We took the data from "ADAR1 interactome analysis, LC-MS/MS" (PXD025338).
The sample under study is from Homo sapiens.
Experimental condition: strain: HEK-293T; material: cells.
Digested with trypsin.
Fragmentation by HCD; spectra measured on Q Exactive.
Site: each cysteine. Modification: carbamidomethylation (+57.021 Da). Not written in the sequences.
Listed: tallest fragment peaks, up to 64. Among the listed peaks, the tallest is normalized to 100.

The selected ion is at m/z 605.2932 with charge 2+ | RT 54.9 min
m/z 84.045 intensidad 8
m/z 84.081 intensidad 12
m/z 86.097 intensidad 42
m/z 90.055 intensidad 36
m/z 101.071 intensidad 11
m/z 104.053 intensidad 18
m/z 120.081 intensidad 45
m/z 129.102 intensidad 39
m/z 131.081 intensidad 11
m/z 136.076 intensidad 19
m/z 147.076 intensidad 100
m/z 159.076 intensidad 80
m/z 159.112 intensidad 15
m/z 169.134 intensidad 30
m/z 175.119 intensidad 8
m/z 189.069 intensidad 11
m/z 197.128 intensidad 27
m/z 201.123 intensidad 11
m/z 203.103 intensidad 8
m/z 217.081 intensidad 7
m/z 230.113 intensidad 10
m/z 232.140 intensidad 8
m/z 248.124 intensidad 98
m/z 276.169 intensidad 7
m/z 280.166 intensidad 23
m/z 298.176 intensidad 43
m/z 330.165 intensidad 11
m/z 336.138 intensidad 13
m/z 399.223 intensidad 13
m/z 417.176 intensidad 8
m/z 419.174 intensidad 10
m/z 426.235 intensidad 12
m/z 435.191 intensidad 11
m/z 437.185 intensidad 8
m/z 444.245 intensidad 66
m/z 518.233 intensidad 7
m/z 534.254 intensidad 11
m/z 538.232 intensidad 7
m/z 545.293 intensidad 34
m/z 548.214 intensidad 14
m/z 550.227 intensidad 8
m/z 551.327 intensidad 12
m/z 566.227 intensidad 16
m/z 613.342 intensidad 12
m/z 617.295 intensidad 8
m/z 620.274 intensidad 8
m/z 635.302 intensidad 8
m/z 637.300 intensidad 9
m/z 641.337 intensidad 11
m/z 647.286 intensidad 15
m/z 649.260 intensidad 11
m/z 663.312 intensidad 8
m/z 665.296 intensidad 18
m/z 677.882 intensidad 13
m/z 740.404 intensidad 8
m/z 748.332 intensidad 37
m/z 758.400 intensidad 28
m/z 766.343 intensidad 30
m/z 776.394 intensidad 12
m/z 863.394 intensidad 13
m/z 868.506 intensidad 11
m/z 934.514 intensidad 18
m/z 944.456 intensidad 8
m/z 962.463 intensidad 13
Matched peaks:
y1 +A: 90.055
y2 +G: 147.076
y3 +T: 248.124
y5 +PV: 444.245
y6 +T: 545.293
b2 +MG: 189.069
b3 +F: 336.138
b4 +T: 437.185
b5 +E: 566.227
b6 +V: 665.296
b7 +T: 766.343
b8 +P: 863.394
b9 +V: 962.463
y3-18: 230.113
y5-18: 426.235
b4-18: 419.174
b5-18: 548.214
b6-18: 647.286
b7-18: 748.332
b9-18: 944.456
a5: 538.232
a6: 637.300
int TG-28: 131.081
int TG: 159.076
int PV-28: 169.134
int PV: 197.128
int VT: 201.123
int VTP-18: 280.166
int VTP: 298.176
int TEV: 330.165
int TPVT: 399.223
int GFTE: 435.191
Imm-E-18: 84.045
Imm-M: 104.053
Imm-F: 120.081
Call: MGFTEVTPVTGA
Estimated confidence: 99%
Chemical formula: C53H84N12O18S; Calculated monoisotopic mass: 1208.5747 Da; Intensity explained: 71%; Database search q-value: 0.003; From protein: Double-stranded RNA-specific adenosine deaminase (ADAR, P55265); Location: 802-813; Specificity: one end was not made by the enzyme